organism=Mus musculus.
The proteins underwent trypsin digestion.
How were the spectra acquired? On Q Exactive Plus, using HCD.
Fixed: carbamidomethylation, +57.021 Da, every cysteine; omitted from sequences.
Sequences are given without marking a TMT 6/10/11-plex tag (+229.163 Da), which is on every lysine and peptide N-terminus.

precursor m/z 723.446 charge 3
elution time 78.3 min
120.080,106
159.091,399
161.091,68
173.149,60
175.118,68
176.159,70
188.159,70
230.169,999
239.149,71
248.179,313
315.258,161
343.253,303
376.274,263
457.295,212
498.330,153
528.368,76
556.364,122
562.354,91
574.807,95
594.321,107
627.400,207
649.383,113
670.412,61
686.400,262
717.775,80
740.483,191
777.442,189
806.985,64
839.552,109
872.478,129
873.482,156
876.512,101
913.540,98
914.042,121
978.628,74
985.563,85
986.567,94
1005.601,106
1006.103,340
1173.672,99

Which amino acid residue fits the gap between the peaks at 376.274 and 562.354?
The interval measures 186.080 and matches tryptophan (W), residue mass 186.079.

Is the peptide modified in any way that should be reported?
Nope.

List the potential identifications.
* LNVAIVRPSIVGASWK (confidence 0.99)

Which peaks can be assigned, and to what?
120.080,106 [unknown]
159.091,399 [imm(W)]
161.091,68 [unknown]
173.149,60 [unknown]
175.118,68 [unknown]
176.159,70 [unknown]
188.159,70 [unknown]
230.169,999 [tag ion]
239.149,71 [unknown]
248.179,313 [unknown]
315.258,161 [a1]
343.253,303 [b1]
376.274,263 [y1]
457.295,212 [b2]
498.330,153 [b7^2]
528.368,76 [a3]
556.364,122 [b3]
562.354,91 [y2]
574.807,95 [unknown]
594.321,107 [unknown]
627.400,207 [b4]
649.383,113 [y3]
670.412,61 [unknown]
686.400,262 [unknown]
717.775,80 [parent-17^3]
740.483,191 [b5]
777.442,189 [y5]
806.985,64 [y13^2]
839.552,109 [b6]
872.478,129 [unknown]
873.482,156 [unknown]
876.512,101 [y6]
913.540,98 [y15^2]
914.042,121 [y15^2 M+1]
978.628,74 [b7-17]
985.563,85 [unknown]
986.567,94 [unknown]
1005.601,106 [unknown]
1006.103,340 [unknown]
1173.672,99 [y9]

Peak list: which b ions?
b1, b2, b3, b4, b5, b6 and b7.